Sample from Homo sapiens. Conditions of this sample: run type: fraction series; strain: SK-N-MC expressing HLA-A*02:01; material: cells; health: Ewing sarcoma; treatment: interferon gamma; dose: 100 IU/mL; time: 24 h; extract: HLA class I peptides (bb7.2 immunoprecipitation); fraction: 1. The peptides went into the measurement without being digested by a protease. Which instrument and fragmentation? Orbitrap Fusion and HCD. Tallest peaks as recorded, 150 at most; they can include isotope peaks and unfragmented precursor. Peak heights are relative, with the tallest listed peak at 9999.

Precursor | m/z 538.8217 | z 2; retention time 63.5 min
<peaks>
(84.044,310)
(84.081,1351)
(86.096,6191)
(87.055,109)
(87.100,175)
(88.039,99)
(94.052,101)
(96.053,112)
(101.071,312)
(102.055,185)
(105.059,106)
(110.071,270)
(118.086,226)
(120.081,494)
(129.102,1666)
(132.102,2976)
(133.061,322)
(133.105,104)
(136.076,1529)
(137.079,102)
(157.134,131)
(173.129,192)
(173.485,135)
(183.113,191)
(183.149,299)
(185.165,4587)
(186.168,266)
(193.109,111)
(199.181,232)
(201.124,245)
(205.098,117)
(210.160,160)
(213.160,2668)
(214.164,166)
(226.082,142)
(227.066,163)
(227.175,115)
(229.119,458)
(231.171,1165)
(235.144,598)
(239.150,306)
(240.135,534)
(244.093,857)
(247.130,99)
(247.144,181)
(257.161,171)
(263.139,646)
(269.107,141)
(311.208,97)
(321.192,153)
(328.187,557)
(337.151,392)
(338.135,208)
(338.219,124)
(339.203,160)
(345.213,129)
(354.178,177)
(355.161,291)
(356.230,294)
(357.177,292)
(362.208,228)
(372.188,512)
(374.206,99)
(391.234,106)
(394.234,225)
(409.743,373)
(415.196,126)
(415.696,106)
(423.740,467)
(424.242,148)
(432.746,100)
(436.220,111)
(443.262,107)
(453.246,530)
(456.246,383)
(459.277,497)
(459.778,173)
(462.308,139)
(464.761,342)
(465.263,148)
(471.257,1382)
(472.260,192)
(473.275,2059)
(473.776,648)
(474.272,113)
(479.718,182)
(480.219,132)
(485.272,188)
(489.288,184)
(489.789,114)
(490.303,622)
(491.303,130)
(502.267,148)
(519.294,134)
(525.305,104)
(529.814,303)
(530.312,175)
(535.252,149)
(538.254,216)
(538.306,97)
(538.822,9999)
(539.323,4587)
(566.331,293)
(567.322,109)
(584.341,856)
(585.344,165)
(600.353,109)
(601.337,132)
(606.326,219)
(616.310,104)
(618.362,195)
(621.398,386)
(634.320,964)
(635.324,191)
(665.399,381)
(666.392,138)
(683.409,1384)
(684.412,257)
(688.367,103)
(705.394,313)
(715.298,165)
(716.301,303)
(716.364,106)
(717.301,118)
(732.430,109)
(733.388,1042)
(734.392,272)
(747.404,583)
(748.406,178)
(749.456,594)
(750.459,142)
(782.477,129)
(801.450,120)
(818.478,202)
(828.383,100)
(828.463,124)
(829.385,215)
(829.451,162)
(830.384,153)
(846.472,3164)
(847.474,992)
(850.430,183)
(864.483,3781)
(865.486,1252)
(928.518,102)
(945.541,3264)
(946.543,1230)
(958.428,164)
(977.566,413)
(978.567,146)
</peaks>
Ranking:
1. VLDQKVYVI (confidence 99%)
Mods: none; Precursor mass error: +1.0 ppm; Matched intensity: 79%; Backbone bonds with an ion: 8 of 8; Measured neutral mass: 1075.629 Da
Fragment annotation: 84.044 -> Q-NH3 immonium, 84.081 -> K-NH3 immonium, 86.096 -> L/I immonium, 87.100 -> L/I immonium M+1, 88.039 -> D immonium, 101.071 -> Q immonium, 132.102 -> y(1), 133.105 -> y(1) M+1, 136.076 -> Y immonium, 137.079 -> Y immonium M+1, 185.165 -> a(2), 186.168 -> a(2) M+1, 201.124 -> int. LD-CO, 213.160 -> b(2), 214.164 -> b(2) M+1, 229.119 -> int. LD, 231.171 -> y(2), 235.144 -> int. VY-CO, 244.093 -> int. DQ, 257.161 -> int. QK, 263.139 -> int. VY, 328.187 -> b(3), 356.230 -> int. QKV, 357.177 -> int. LDQ, 362.208 -> int. VYV, 372.188 -> int. DQK, 391.234 -> int. KVY, 394.234 -> y(3), 423.740 -> b(7)++, 424.242 -> b(7)++ M+1, 432.746 -> y(7)++, 456.246 -> b(4), 464.761 -> b(8)-NH3++, 465.263 -> b(8)-NH3++ M+1, 471.257 -> int. DQKV, 472.260 -> int. DQKV M+1, 473.275 -> b(8)++, 473.776 -> b(8)++ M+1, 485.272 -> int. LDQK, 489.288 -> y(8)++, 489.789 -> y(8)++ M+1, 490.303 -> int. KVYV, 491.303 -> int. KVYV M+1, 519.294 -> int. QKVY, 529.814 -> prec-H2O++, 530.312 -> prec-H2O++ M+1, 538.822 -> prec++, 539.323 -> prec++ M+1, 566.331 -> b(5)-H2O, 584.341 -> b(5), 585.344 -> b(5) M+1, 621.398 -> y(5), 665.399 -> b(6)-H2O, 683.409 -> b(6), 684.412 -> b(6) M+1, 732.430 -> y(6)-NH3, 749.456 -> y(6), 750.459 -> y(6) M+1, 818.478 -> a(7), 828.463 -> b(7)-H2O, 829.451 -> b(7)-NH3, 846.472 -> b(7), 847.474 -> b(7) M+1, 864.483 -> y(7), 865.486 -> y(7) M+1, 928.518 -> b(8)-NH3, 945.541 -> b(8), 946.543 -> b(8) M+1, 977.566 -> y(8), 978.567 -> y(8) M+1